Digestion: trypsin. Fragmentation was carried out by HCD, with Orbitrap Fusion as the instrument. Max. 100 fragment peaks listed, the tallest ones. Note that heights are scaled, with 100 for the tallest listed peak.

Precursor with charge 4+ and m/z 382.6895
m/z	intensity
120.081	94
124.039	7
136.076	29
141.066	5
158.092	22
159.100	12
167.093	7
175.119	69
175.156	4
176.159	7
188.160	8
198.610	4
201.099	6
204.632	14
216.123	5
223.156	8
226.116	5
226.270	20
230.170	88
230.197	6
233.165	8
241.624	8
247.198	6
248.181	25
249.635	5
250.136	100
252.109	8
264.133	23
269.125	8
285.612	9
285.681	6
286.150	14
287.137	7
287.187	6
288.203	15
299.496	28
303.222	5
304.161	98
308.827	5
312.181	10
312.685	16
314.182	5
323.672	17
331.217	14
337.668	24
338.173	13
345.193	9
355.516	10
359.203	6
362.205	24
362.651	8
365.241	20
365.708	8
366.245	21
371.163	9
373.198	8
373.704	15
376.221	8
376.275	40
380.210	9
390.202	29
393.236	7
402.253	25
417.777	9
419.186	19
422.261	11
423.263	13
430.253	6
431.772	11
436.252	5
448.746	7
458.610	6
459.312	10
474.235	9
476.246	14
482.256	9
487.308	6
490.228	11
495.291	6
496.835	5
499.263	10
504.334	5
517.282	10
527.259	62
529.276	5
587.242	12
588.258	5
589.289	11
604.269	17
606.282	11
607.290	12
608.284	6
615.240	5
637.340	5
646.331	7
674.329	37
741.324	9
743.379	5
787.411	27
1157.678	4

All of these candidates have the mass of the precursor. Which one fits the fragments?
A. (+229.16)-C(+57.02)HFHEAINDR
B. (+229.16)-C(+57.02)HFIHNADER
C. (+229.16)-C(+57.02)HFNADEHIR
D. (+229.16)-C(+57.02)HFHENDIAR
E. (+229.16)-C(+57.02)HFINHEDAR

Best fit: B
Counting the matched b and y ions gives 7 for A, 14 for B, 7 for C, 6 for D and 10 for E.

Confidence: 0.99
Fragment assignments: y_1 (175.119), y_2 (304.161), y_3 (419.186), y_4 (490.228), y_5 (604.269), y_6 (741.324), y_6++ (371.163), b_1 (390.202), b_2 (527.259), b_2++ (264.133), b_3 (674.329), b_3++ (337.668), b_4 (787.411), b_5+++ (308.827), y_1-NH3 (158.092), y_2-H2O (286.150), y_2-NH3 (287.137), y_5-NH3 (587.242), y_6-NH3++ (362.651), a_1 (362.205), a_2 (499.263), a_3 (646.331), internal HN (252.109), Imm-F (120.081), cleaved tag (230.170)